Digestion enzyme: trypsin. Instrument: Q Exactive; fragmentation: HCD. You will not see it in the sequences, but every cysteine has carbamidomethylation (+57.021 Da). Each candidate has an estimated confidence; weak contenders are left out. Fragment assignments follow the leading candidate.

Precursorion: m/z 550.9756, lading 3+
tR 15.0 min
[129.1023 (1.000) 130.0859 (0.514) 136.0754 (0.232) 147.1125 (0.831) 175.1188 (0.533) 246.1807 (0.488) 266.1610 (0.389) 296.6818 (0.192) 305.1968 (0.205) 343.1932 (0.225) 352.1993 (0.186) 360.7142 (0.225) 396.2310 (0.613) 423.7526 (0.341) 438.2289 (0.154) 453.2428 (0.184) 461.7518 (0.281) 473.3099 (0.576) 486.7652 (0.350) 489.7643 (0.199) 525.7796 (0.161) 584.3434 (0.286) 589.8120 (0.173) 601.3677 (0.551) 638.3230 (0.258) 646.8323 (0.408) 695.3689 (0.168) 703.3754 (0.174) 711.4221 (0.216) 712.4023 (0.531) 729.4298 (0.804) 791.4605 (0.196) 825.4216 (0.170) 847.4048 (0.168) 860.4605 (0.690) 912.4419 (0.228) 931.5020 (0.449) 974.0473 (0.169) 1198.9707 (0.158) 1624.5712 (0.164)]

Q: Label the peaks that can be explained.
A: 147.1125 (y1); 246.1807 (y2); 473.3099 (y5); 601.3677 (y6); 729.4298 (y7); 860.4605 (y8); 931.5020 (y9); 266.1610 (b2); 296.6818 (b5 2+); 360.7142 (b6 2+); 791.4605 (b7); 396.2310 (b7 2+); 461.7518 (b8 2+); 525.7796 (b9 2+); 589.8120 (b10 2+); 646.8323 (b12 2+); 703.3754 (b13 2+); 129.1023 (y1-H2O); 130.0859 (y1-NH3); 584.3434 (y6-NH3); 712.4023 (y7-NH3); 352.1993 (b6-NH3 2+); 453.2428 (b8-NH3 2+); 638.3230 (b12-NH3 2+)

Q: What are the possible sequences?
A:
1. HKKPTQAMQQGGIVK	secure

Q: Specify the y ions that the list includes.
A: y1, y2, y5, y6, y7, y8 and y9.

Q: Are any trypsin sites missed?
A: Cleavage was missed after K2, for a total of 1.

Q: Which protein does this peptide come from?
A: Large ribosomal subunit protein uL24 (rplX, E6MHL5, Pseudoramibacter alactolyticus), residues 48 to 62.

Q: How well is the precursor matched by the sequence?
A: The calculated m/z equals 550.9751; accordingly, the error equals +0.9 ppm.